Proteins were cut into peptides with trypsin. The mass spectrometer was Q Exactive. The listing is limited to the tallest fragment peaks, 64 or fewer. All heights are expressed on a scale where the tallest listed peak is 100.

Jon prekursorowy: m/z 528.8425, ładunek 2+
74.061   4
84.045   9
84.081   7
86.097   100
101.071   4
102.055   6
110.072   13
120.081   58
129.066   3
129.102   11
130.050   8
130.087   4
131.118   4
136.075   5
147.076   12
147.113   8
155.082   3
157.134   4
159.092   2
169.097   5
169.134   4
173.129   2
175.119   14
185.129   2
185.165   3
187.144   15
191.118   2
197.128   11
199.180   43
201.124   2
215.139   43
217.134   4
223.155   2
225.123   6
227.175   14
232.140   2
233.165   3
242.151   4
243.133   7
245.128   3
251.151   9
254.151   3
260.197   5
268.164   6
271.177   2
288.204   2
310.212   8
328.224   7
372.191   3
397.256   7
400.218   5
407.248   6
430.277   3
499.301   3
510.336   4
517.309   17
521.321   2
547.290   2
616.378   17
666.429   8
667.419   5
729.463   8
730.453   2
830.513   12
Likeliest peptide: LITLVSAAIR
Reliability: 99%
Competing matches: none
Modifications: none | Chemical formula: C48H89N13O13 | Calculated mass: 1055.6703 Da | Precursor mass error: +0.2 ppm | Cleavages seen: 7 of 9 | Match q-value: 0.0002 | Observed mass: 1055.670 Da | Stretches of unproven order: none
Assignments: 74.061 [Imm-T], 86.097 [Imm-L/I], 157.134 [int AI-CO], 175.119 [y1], 185.129 [int AI], 187.144 [int IT-CO], 197.128 [int IT-H2O], 199.180 [a2], 215.139 [int IT], 227.175 [b2], 271.177 [y2-NH3], 288.204 [y2], 310.212 [b3-H2O], 328.224 [b3], 407.248 [y8-NH3 2+], 430.277 [y4], 499.301 [y5-H2O], 517.309 [y5], 616.378 [y6], 729.463 [y7], 830.513 [y8]